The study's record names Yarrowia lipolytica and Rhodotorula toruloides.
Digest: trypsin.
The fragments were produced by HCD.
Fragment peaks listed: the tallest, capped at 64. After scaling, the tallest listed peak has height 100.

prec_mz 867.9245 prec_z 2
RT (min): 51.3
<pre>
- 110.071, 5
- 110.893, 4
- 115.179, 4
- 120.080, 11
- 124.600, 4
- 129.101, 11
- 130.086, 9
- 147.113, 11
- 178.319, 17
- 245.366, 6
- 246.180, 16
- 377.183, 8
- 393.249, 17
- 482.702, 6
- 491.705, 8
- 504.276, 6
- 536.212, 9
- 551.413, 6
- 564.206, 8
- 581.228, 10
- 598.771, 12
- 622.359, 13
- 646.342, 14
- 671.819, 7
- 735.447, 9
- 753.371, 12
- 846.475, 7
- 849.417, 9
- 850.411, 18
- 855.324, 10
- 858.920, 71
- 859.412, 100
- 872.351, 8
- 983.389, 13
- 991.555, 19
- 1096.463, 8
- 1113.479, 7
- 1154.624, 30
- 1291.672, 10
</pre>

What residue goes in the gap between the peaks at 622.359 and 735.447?
The observed gap, 113.088, agrees with the residue mass of leucine or isoleucine (L/I), 113.084.

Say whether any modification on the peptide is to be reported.
No reportable modification.

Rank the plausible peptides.
QADEHYQQITQFVK (confident)

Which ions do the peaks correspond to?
{"110.071": "H immonium", "120.080": "F immonium", "129.101": "y1-H2O+", "130.086": "y1-NH3+", "147.113": "y1+", "246.180": "y2+", "377.183": "int TQF", "393.249": "y3+", "491.705": "b8-H2O++", "504.276": "y4-NH3+", "564.206": "b5-NH3+", "581.228": "b5+", "598.771": "b10-H2O++", "622.359": "y5+", "646.342": "y10++", "735.447": "y6+", "846.475": "y7-NH3+", "855.324": "b7-NH3+", "858.920": "prec-H2O++", "859.412": "prec-NH3++", "872.351": "b7+", "983.389": "b8-NH3+", "991.555": "y8+", "1096.463": "b9-NH3+", "1113.479": "b9+", "1154.624": "y9+", "1291.672": "y10+"}

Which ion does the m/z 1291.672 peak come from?
Identity of m/z 1291.672: y10+ - the last 10 residues (HYQQITQFVK), charge 1+.

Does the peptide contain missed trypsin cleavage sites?
None.

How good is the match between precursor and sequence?
We calculate m/z 867.9259, so the error is -1.6 ppm.

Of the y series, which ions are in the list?
y1, y2, y3, y5, y6, y8, y9 and y10.